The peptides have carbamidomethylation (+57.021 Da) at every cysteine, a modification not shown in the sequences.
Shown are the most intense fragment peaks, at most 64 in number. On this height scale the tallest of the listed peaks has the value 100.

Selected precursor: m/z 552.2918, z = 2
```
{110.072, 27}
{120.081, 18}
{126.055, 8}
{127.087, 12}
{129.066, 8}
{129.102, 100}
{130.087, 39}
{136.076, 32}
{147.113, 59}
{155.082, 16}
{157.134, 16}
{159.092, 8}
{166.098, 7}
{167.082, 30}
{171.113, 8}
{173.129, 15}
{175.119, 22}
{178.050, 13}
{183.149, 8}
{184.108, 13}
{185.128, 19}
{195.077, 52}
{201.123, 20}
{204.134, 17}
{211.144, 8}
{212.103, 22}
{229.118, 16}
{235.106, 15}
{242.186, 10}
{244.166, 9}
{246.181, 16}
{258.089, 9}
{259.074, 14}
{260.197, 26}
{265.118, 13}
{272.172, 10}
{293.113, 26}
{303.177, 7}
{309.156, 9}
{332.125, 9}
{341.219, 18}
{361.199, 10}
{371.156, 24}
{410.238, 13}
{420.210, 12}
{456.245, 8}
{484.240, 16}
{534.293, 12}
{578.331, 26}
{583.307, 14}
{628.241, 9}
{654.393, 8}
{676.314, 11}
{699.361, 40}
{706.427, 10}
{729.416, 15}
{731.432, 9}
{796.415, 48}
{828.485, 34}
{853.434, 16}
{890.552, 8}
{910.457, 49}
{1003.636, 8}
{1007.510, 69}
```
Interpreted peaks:
147.11 y1 +K
246.18 y2 +V
731.43 y7
828.49 y8 +P
129.10 y1-H2O
130.09 y1-NH3
212.10 b2-CH4SO
258.09 b2-H2O
259.07 b2-NH3
309.16 b3-CH4SO
628.24 b6-H2O
First choice: QM(+15.99)PTGDIVVK
Posterior probability: 90%
Competing matches: none close
Modifications: oxidation on M2 | Chemical formula: C47H82N12O16S | Calculated mass: 1102.5692 Da | Backbone bonds with an ion: 4 of 9 | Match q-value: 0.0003

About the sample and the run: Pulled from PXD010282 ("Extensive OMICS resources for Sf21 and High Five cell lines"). Organisms in this study: Spodoptera frugiperda and Trichoplusia ni. Experimental condition: strain: Sf21; material: cells; extract: tryptic peptides, high pH reversed-phase prefractionated; method: MaxQuant Andromeda peak list, HCD FTMS. Cleaved with trypsin. The peak lists were processed by MaxQuant, which moves fragments of known charge to their 1+ m/z.